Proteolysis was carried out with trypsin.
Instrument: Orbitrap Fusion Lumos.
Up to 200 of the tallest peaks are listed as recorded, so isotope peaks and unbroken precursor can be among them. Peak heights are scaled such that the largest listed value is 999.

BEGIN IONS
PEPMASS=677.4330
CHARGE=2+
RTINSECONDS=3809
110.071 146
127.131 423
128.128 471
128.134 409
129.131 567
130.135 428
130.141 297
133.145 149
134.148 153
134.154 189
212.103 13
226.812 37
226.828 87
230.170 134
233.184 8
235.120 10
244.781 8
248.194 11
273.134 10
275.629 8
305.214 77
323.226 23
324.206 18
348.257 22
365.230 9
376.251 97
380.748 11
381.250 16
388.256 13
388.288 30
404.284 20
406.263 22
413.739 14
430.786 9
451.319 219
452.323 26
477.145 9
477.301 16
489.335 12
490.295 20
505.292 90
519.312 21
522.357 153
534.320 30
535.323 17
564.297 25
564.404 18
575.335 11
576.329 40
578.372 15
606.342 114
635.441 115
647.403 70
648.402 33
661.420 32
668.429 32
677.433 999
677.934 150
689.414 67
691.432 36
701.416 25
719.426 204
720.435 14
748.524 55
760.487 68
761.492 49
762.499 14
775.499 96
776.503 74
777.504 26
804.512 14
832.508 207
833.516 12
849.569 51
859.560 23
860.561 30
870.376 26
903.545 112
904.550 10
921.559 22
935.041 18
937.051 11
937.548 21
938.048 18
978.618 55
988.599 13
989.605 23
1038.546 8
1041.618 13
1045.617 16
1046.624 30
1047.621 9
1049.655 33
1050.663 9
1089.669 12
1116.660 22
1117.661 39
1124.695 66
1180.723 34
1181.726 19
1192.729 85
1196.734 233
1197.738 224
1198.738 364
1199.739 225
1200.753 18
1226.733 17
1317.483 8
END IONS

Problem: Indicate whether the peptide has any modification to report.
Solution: Yes. What should be reported: a TMTpro tag on the N-terminus and a TMTpro tag on K7.

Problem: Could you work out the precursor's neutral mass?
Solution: From (m/z − 1.00728) × 2 we get 1352.851 Da.

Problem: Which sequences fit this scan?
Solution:
- [TMTpro]-AETLLAK[TMTpro] - 0.99

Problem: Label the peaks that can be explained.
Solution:
451.319	y1
522.357	y2
635.441	y3
748.524	y4
849.569	y5
978.618	y6
376.251	b1
505.292	b2
606.342	b3
719.426	b4
832.508	b5
903.545	b6
701.416	b4-H2O
348.257	a1
477.301	a2
691.432	a4
804.512	a5
668.429	precursor-H2O++
677.433	precursor++
305.214	intact tag
127.131	tag reporter
128.128	tag reporter
128.134	tag reporter
129.131	tag reporter
130.135	tag reporter
130.141	tag reporter
133.145	tag reporter
134.148	tag reporter
134.154	tag reporter
452.323	y1 M+1
677.934	precursor++ M+1
720.435	b4 M+1
833.516	b5 M+1
904.550	b6 M+1
Likely also present: [TMTpro]-TQLLVEGAHPNLK[TMTpro]/3 at m/z 676.74, with b2 534.320, y2 564.404, b3 647.403, b4 760.487, y4 775.499, b5 859.560, b6 988.599, b7 1045.617, b8 1116.660